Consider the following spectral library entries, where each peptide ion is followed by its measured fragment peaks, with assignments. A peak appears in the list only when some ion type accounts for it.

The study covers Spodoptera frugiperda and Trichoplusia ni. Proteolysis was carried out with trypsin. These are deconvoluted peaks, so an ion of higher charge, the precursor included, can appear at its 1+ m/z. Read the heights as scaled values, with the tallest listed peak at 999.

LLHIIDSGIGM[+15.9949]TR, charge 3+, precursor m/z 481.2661
110.072(367) <imm(H)>
175.119(205) <y1>
199.181(80) <a2>
259.139(72) <y2-NH3>
276.167(84) <y2>
346.223(70) <b3-H2O>
364.234(581) <b3>
416.225(999) <y4-CH4SO>
449.323(62) <a4>
477.319(201) <b4>
529.309(115) <y5-CH4SO>
562.407(55) <a5>
586.333(103) <y6-CH4SO>
590.402(61) <b5>
831.472(94) <b8-H2O>
849.486(84) <b8>
P(correct): 99%

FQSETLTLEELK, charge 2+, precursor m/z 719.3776
120.081(999) <imm(F)>
129.102(79) <y1-H2O>
130.086(47) <y1-NH3>
147.113(89) <y1>
187.144(36) <int TL-CO>
197.128(21) <int TL-H2O>
198.087(18) <int QS-H2O>
199.071(18) <int SE-H2O>
215.139(66) <int TL>
216.098(19) <int QS>
217.082(23) <int SE>
243.133(35) <int LE>
248.139(18) <a2>
259.110(143) <b2-NH3>
260.197(82) <y2>
276.134(229) <b2>
298.175(29) <int TLT-H2O>
300.118(29) <int SET-H2O>
316.186(22) <int TLT>
318.129(27) <int SET>
326.170(23) <int ETL-H2O>
344.180(26) <int ETL>
363.166(33) <b3>
371.228(54) <y3-H2O>
372.176(42) <int LEE>
389.240(48) <y3>
473.225(35) <int TLEE>
500.273(22) <y4-H2O>
518.283(77) <y4>
631.366(66) <y5>
732.414(107) <y6>
845.499(55) <y7>
946.546(75) <y8>
1075.585(34) <y9>
1162.621(211) <y10>
1272.666(29) <y11-H2O>
P(correct): 99%

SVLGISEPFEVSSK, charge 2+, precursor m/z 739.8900
120.081(174) <imm(F)>
129.102(150) <y1-H2O>
130.086(101) <y1-NH3>
143.118(106) <int LG-CO>
147.113(193) <y1>
159.113(999) <a2>
171.113(142) <int LG>
187.108(809) <b2>
199.108(87) <int EP-CO>
201.123(131) <int IS>
217.082(56) <int SE>
217.134(72) <int PF-CO>
227.103(58) <int EP>
229.118(67) <int EV>
234.145(81) <y2>
240.134(88) <int GIS-H2O>
245.129(133) <int PF>
258.145(168) <int GIS>
277.117(73) <int FE>
282.181(86) <b3-H2O>
300.191(114) <b3>
321.177(317) <y3>
329.218(80) <a4>
339.203(210) <b4-H2O>
357.213(300) <b4>
374.172(396) <int EPF>
420.246(239) <y4>
473.239(189) <int PFEV>
549.290(129) <y5>
560.273(77) <int PFEVS>
775.402(57) <y7-H2O>
793.410(920) <y7>
904.442(87) <y8-H2O>
922.453(105) <y8>
1009.483(583) <y9>
1122.570(74) <y10>
1179.589(296) <y11>
1292.673(65) <y12>
P(correct): 99%

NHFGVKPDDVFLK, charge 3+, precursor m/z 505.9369
110.072(269) <imm(H)>
120.081(405) <imm(F)>
129.102(999) <y1-H2O>
130.086(343) <y1-NH3>
147.113(372) <y1>
185.092(49) <int PD-CO>
213.087(66) <int PD>
224.114(48) <a2>
235.082(329) <b2-NH3>
252.109(456) <b2>
260.197(118) <y2>
328.114(184) <int PDD>
330.129(45) <int DDV>
362.171(63) <int DVF>
382.149(41) <b3-NH3>
399.180(158) <b3>
407.265(92) <y3>
427.183(103) <int PDDV>
439.171(85) <b4-NH3>
456.199(109) <b4>
574.250(79) <int PDDVF>
621.357(71) <y5>
736.387(102) <y6>
833.437(377) <y7>
961.535(41) <y8>
1109.533(107) <b10>
P(correct): 99%

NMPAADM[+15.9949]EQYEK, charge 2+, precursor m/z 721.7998
129.102(275) <y1-H2O>
130.086(193) <y1-NH3>
136.076(161) <imm(Y)>
147.113(319) <y1>
218.096(964) <a2>
229.064(92) <b2-NH3>
240.134(279) <int PAA>
246.091(199) <b2>
258.108(51) <int AAD>
258.145(151) <y2-H2O>
276.155(131) <y2>
343.143(103) <b3>
355.161(276) <int PAAD>
405.143(65) <int M[+15.9949]EQ>
421.175(40) <int EQY>
439.220(228) <y3>
502.199(42) <int PAADM[+15.9949]>
520.169(47) <int DM[+15.9949]EQ>
549.270(41) <y4-H2O>
550.255(93) <y4-NH3>
631.240(119) <int PAADM[+15.9949]E>
678.302(42) <y5-H2O>
696.320(139) <y5>
779.358(217) <y6-CH4SO>
843.354(199) <y6>
894.382(238) <y7-CH4SO>
958.381(202) <y7>
965.420(460) <y8-CH4SO>
1029.419(475) <y8>
1036.456(359) <y9-CH4SO>
1100.454(366) <y9>
1133.510(686) <y10-CH4SO>
1179.502(82) <y10-H2O>
1197.508(999) <y10>
P(correct): 99%

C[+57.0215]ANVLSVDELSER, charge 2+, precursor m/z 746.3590
133.043(247) <a1>
175.119(349) <y1>
185.165(69) <int VL-CO>
186.087(62) <int AN>
186.124(157) <int NV-CO>
201.123(57) <int LS>
204.080(413) <a2>
213.160(63) <int VL>
214.119(85) <int NV>
232.075(480) <b2>
285.156(64) <int ANV>
329.091(67) <b3-NH3>
346.118(940) <b3>
374.168(45) <y3-NH3>
391.194(73) <y3>
417.191(179) <a4>
445.186(269) <b4>
504.278(123) <y4>
633.320(354) <y5>
748.346(223) <y6>
847.416(198) <y7>
934.447(939) <y8>
1029.526(79) <y9-H2O>
1047.531(999) <y9>
1146.601(216) <y10>
1260.644(271) <y11>
P(correct): 99%